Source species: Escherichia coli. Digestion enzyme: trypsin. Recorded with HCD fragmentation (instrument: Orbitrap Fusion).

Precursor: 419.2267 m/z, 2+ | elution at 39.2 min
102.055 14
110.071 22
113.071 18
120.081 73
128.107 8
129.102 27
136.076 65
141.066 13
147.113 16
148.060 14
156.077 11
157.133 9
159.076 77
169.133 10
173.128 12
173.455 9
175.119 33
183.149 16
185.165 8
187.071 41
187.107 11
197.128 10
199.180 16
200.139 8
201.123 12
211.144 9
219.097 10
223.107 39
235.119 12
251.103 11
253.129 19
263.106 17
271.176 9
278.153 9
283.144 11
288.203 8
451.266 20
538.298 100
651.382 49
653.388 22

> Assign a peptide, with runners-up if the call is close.
1. DALSYLR: 99%

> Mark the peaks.
y1+ 175.119, y2+ 288.203, y3+ 451.266, y4+ 538.298, y5+ 651.382, b2+ 187.071, y2-NH3+ 271.176, a2+ 159.076, internal-LS-CO 173.128, internal-LS 201.123, internal-SY-CO 223.107, internal-SY 251.103, imm Y 136.076